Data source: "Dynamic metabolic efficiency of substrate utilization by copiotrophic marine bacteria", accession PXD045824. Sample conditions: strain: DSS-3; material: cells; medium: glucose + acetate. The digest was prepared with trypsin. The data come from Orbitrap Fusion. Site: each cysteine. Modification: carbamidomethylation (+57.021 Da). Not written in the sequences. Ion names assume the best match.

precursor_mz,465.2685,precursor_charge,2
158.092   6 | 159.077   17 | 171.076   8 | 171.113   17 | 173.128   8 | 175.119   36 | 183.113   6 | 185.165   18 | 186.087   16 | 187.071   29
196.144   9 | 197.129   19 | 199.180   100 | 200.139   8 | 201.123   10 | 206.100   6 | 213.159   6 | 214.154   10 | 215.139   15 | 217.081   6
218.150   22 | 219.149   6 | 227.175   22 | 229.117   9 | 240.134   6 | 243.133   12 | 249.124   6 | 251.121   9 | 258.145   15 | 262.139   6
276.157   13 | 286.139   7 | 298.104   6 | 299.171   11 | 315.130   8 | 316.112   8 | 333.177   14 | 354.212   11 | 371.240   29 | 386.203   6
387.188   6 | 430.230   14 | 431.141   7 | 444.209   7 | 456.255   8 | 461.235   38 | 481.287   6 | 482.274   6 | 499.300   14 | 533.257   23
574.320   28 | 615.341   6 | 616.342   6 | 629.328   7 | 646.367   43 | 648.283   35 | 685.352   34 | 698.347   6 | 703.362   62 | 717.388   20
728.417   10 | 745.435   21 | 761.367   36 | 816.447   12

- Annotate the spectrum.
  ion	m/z
a2	199.18
b2	227.18
y2-H2O	258.15
y2	276.16
IGQ internal	299.17
GQE internal	315.13
y3-H2O	386.20
y3-NH3	387.19
y4-NH3	444.21
y4	461.24
y5	574.32
y6-H2O	685.35
y6	703.36
y7	816.45

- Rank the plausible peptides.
  LIEIGQEK
Estimated probability: 99%
Probable second peptide in the scan: GEVFQPVR [z=2] - y1 175.12, b2 187.07, b3 286.14, y3 371.24, y4 499.30, y5 646.37, y6 745.44